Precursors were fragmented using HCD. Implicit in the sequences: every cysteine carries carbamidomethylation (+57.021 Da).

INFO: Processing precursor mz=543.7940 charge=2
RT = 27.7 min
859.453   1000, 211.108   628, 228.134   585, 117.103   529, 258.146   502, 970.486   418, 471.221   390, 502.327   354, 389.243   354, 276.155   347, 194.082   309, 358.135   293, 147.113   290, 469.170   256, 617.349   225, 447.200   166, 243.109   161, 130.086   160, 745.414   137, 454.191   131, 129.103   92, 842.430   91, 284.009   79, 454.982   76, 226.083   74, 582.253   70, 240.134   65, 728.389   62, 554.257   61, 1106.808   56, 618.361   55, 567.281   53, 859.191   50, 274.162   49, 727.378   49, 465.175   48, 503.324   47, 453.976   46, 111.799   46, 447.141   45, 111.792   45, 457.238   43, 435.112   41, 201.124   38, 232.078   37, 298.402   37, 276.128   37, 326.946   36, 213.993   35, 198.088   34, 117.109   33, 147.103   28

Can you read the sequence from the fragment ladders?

The precursor is at m/z 543.7940, its charge is 2+, and its neutral mass is 1085.573 Da.

y ladder from the C-terminus, baseline water + proton = 19.018:
y1 147.113: +128.095 = K
y2 276.155: +129.042 = E
y3 389.243: +113.088 = L/I
y4 502.327: +113.084 = L/I
y5 617.349: +115.022 = D
y6 745.414: +128.065 = Q
y7 859.453: +114.039 = N
Step from the last y ion to MH+: 227.13 = tentatively A + R, or L/I + N, or Q + V, order unknown

Together the steps give (227.13 Da)NQDLLEK, with each open stretch written as its mass. Read L as L or I.

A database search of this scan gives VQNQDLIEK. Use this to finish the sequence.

VQ weighs 227.127, for the gap of 227.13.
Its calculated mass is 1085.572 Da, and the precursor gives 1085.573.

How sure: 99%
Matched peaks: 859.453 [y7], 211.108 [b2-NH3], 228.134 [b2], 258.146 [y2-H2O], 970.486 [y8-NH3], 471.221 [int NQDL], 502.327 [y4], 389.243 [y3], 276.155 [y2], 358.135 [int NQD], 147.113 [y1], 617.349 [y5], 243.109 [int QN], 130.086 [y1-NH3], 745.414 [y6], 129.103 [y1-H2O], 842.430 [y7-NH3], 728.389 [y6-NH3]